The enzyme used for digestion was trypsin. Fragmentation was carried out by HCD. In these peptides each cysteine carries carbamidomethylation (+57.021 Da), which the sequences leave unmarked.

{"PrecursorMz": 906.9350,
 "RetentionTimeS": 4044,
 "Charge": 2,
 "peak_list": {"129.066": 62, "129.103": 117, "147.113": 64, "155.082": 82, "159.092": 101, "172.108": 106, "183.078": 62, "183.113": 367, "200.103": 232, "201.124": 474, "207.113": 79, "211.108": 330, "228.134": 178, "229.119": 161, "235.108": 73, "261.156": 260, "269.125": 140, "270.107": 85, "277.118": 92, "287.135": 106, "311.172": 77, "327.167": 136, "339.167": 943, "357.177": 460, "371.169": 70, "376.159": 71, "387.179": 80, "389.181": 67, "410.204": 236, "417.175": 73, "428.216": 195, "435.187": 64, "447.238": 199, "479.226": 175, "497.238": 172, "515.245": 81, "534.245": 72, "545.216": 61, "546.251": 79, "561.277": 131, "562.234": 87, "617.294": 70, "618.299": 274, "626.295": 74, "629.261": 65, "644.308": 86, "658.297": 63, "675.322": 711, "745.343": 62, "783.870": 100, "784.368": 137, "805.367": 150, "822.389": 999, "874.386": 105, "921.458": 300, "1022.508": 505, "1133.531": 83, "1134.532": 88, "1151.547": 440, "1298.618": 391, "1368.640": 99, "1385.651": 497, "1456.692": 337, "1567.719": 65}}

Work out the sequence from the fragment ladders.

Taking the precursor at m/z 906.9350 with its charge of 2+, we get a neutral mass of 1811.855 Da.

Reading from the C-terminal end, the y series starts at water plus a proton (19.018):
y1 147.113: +128.095 = K
y2 261.156: +114.043 = N
y3 447.238: +186.082 = W
y4 561.277: +114.039 = N
y5 618.299: +57.022 = G
y6 675.322: +57.023 = G
y7 822.389: +147.067 = F
y8 921.458: +99.069 = V
y9 1022.508: +101.050 = T
y10 1151.547: +129.039 = E
y11 1298.618: +147.071 = F
y12 1385.651: +87.033 = S
y13 1456.692: +71.041 = A
From the last y ion to the intact peptide (MH+): 356.17 = a gap, not read here

b ladder, starting at 1.007 for a proton, read from the N-terminus:
b2 229.119: +228.112 = maybe D + L/I, or E + V, or M + P; order not shown
b3 357.177: +128.058 = Q
b4 428.216: +71.039 = A
b5 515.245: +87.029 = S

Combined: [gap 228.112]QASFETVFGGNWNK. These steps give only the mass of each gap.

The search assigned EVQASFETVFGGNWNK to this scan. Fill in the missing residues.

Gap 228.112 -> EV (228.111)
The peptide's calculated mass is 1811.848 Da.

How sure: high
Identified fragments: y1 147.113 | y2 261.156 | y3 447.238 | y4 561.277 | y5 618.299 | y6 675.322 | y7 822.389 | y8 921.458 | y9 1022.508 | y10 1151.547 | y11 1298.618 | y12 1385.651 | y13 1456.692 | b2 229.119 | b3 357.177 | b4 428.216 | b5 515.245 | y1-H2O 129.103 | y6-NH3 658.297 | y7-NH3 805.367 | y10-H2O 1133.531 | y10-NH3 1134.532 | y14-NH3 1567.719 | y14-H2O^2+ 783.870 | y14-NH3^2+ 784.368 | b2-H2O 211.108 | b3-H2O 339.167 | b4-H2O 410.204 | b5-H2O 497.238 | b6-H2O 644.308 | a2 201.124 | QA-CO internal 172.108 | QA internal 200.103 | SF-CO internal 207.113 | VQ internal 228.134 | SF internal 235.108 | QAS-H2O internal 269.125 | FE internal 277.118 | QAS internal 287.135 | FGGN internal 376.159 | ASFE internal 435.187 | Imm-W 159.092